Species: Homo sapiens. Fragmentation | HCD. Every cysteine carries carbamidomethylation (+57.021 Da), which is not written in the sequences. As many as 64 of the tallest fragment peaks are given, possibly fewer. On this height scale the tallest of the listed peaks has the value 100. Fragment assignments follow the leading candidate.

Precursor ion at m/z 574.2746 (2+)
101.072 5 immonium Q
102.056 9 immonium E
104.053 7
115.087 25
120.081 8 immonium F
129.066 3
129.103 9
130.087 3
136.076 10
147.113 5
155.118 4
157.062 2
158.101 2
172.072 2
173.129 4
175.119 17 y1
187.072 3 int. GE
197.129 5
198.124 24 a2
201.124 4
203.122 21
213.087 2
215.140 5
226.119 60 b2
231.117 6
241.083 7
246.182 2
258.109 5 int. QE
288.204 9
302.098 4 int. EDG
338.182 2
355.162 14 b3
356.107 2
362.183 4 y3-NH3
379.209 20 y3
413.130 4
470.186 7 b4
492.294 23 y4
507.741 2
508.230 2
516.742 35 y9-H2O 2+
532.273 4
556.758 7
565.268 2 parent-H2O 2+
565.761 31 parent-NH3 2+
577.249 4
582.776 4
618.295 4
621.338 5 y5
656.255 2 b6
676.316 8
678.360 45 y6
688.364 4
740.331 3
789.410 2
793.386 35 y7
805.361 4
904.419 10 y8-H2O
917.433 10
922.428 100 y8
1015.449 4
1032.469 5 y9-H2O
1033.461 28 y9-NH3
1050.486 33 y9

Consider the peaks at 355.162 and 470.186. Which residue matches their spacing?
Gap of 115.024 observed, consistent with residue mass 115.027 for aspartate (D).

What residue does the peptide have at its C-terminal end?
Arginine, symbol R.

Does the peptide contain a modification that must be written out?
No, none.

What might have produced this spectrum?
PQEDGELGFR
Probability: 0.99

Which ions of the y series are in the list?
y1, y3, y4, y5, y6, y7, y8 and y9.

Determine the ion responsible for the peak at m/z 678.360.
At m/z 678.360 the ion is y6, which denotes the last 6 residues (GELGFR), charge 1+.

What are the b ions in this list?
b2, b3, b4 and b6.

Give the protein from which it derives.
Growth factor receptor-bound protein 2 (GRB2, P62993), residues 169 to 178.